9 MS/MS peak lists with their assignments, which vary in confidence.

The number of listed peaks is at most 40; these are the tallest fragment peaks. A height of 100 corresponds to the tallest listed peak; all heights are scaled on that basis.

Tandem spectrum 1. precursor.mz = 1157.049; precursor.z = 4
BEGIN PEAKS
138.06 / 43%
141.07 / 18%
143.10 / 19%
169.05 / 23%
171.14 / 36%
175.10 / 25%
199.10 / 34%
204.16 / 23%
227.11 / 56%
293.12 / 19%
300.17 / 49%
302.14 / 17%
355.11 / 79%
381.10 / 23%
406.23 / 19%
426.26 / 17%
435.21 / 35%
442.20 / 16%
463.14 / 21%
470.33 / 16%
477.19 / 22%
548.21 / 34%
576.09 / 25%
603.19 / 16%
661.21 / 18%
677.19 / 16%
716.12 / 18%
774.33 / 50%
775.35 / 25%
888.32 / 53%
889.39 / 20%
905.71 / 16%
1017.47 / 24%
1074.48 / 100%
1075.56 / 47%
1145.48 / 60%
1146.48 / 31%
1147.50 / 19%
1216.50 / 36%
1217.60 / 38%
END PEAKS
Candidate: unknown

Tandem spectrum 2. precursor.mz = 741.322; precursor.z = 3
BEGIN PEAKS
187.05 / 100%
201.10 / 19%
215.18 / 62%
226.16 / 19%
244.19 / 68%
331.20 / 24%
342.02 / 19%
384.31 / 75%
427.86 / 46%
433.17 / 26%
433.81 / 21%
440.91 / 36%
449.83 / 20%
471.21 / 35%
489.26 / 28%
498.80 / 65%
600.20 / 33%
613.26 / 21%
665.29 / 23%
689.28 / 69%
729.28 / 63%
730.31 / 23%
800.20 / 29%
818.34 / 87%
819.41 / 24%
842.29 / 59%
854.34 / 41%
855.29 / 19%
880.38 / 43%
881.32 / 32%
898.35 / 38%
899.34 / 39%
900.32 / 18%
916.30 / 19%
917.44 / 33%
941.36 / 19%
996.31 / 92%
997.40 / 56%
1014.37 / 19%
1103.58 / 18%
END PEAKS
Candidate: unknown

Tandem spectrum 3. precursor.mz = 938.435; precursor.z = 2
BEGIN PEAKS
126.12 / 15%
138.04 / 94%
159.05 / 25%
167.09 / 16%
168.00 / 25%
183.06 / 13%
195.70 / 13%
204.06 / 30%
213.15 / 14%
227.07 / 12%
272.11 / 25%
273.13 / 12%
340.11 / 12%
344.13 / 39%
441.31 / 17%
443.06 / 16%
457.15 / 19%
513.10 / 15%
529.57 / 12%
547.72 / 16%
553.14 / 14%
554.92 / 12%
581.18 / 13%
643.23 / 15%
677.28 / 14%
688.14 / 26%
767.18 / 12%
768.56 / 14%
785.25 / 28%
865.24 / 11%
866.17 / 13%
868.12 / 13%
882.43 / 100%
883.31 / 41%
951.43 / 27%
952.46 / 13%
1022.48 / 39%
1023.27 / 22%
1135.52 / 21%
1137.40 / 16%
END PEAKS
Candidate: unassigned

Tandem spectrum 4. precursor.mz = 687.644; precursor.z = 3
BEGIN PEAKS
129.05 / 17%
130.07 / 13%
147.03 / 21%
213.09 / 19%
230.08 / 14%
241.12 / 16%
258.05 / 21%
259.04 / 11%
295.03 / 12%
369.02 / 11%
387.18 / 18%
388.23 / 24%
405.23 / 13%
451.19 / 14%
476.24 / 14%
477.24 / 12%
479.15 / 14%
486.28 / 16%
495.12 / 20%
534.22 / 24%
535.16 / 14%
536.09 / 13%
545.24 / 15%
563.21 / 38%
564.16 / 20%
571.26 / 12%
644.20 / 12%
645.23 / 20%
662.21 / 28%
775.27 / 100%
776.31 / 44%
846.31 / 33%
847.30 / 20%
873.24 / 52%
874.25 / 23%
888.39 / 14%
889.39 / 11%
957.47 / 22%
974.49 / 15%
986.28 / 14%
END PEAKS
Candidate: RSYSS[Phospho]PDITQALQEEEK, probability 65%; else RSYS[Phospho]SPDITQALQEEEK, probability 20%; else RS[Phospho]YSSPDITQALQEEEK, probability 10%
The doubt is over which residue is modified.
From protein: Ubiquitin carboxyl-terminal hydrolase 8 (Usp8, Q80U87) | Species: Mus musculus
Identified fragments (first sequence): 129.05 = a(1) or y(1)-H2O | 147.03 = y(1) | 258.05 = y(2)-H2O | 387.18 = y(3)-H2O | 388.23 = b(7)-H3PO4(2+) or y(6)(2+) | 405.23 = y(3) | 476.24 = b(4)-H2O | 495.12 = b(9)-H3PO4(2+) | 534.22 = y(4) | 563.21 = b(5)-H3PO4 | 645.23 = y(5)-NH3 | 662.21 = y(5) | 775.27 = y(6) | 776.31 = y(6) M+1 | 846.31 = y(7) | 847.30 = y(7) M+1 | 873.24 = b(7) | 874.25 = b(7) M+1 | 888.39 = b(8)-H3PO4 | 974.49 = y(8) | 986.28 = b(8)

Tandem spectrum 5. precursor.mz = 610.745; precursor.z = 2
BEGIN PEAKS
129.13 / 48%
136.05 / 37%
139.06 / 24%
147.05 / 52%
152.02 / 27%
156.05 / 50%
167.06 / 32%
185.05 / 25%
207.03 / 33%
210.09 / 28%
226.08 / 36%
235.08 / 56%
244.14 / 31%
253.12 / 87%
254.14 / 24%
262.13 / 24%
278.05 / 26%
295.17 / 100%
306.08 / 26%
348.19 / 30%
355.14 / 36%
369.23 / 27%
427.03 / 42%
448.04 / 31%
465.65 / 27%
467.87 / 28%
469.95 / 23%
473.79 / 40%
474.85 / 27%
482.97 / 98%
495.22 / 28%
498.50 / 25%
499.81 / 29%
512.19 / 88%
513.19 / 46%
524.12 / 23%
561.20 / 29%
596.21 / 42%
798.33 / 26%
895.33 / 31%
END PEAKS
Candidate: ASS[Phospho]PSDTFSNK, probability 80%; else AS[Phospho]SPSDTFSNK, probability 20%
The doubt is over which residue is modified.
From protein: Zinc finger protein 608 (Znf608, Q56A10) | Species: Mus musculus
Identified fragments (first sequence): 129.13 = y(1)-H2O | 147.05 = y(1) | 348.19 = y(3) | 495.22 = y(4) | 596.21 = y(5) | 798.33 = y(7) | 895.33 = y(8)

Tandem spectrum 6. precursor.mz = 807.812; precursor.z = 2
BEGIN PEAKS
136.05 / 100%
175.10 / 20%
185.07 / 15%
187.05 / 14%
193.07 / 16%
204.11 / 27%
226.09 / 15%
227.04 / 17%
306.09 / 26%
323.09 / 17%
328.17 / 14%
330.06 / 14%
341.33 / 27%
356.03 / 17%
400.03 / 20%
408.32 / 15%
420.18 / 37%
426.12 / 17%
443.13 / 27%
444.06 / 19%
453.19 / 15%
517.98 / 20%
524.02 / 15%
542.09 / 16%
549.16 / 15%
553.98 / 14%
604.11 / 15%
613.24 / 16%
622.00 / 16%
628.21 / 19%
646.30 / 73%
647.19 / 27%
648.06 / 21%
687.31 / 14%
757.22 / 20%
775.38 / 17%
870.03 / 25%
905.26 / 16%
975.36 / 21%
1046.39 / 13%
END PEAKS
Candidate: DS[Phospho]QSAAAEEPETDGK, probability 55%; else DSQS[Phospho]AAAEEPETDGK, probability 45%
The doubt is over which residue is modified.
From protein: Protein PRRC2A (Prrc2a, Q7TSC1) | Species: Mus musculus
Identified fragments (first sequence): 185.07 = b(2)-H3PO4 | 187.05 = y(2)-NH3 | 204.11 = y(2) | 400.03 = b(4)-H3PO4 | 420.18 = y(4) | 542.09 = b(6)-H3PO4 | 549.16 = y(5) | 613.24 = b(7)-H3PO4 | 646.30 = y(6) | 647.19 = y(6) M+1 | 775.38 = y(7) | 975.36 = y(9) | 1046.39 = y(10)

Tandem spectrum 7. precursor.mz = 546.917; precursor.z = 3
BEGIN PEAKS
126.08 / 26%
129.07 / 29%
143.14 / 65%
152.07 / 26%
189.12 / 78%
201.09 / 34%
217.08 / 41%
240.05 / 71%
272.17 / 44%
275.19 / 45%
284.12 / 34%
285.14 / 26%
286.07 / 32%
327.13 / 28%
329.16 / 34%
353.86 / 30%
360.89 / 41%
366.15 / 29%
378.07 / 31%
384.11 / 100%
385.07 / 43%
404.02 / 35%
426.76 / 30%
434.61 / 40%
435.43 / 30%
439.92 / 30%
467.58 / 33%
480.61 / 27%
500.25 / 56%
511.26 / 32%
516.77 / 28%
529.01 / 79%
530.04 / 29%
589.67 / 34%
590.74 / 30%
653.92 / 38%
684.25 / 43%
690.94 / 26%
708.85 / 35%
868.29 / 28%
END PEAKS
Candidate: unidentified

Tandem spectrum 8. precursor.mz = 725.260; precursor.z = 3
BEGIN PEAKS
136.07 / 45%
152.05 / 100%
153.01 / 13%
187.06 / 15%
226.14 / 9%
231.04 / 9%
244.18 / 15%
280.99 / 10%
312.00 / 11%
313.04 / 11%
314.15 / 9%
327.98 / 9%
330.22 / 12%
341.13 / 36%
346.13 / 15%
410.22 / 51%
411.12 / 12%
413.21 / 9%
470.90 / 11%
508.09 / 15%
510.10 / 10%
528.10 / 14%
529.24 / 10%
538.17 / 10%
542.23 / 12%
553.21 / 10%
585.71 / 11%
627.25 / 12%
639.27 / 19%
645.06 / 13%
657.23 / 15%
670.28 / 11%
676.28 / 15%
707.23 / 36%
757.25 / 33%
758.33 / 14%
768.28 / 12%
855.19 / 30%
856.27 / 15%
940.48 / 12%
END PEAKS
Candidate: unknown

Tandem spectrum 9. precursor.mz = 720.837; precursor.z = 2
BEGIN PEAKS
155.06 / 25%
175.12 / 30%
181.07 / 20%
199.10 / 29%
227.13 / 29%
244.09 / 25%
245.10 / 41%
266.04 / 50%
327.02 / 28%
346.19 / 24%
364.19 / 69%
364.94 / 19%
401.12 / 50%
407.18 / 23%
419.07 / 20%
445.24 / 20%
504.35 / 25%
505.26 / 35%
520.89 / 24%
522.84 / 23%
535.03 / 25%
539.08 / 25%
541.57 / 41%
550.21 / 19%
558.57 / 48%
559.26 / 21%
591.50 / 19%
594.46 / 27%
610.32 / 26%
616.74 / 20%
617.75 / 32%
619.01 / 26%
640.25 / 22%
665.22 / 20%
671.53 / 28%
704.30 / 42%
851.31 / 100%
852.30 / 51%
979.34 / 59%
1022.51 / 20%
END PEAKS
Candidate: LLHQFSFS[Phospho]PER, probability 90%; else LLHQFS[Phospho]FSPER, probability 5%
The doubt is over which residue is modified.
PTMs: phosphorylation on S8 | From protein: Anaphase-promoting complex subunit 2 (Anapc2, Q8BZQ7) | Species: Mus musculus
Identified fragments (first sequence): 175.12 = y(1) | 199.10 = a(2) | 227.13 = b(2) | 346.19 = b(3)-H2O | 364.19 = b(3) | 401.12 = y(3) | 550.21 = y(4)-H2O | 704.30 = y(6)-H3PO4 | 851.31 = y(7)-H3PO4 | 852.30 = y(7)-H3PO4 M+1 | 979.34 = y(8)-H3PO4 | 1022.51 = b(8)-H2O

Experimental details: Sample: Mus musculus. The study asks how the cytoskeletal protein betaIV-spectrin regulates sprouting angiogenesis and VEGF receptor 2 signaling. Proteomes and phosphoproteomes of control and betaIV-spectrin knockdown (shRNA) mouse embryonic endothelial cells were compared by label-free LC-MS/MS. MS/MS acquired on Orbitrap Fusion Lumos. Fragment m/z values are accurate only to about 0.5.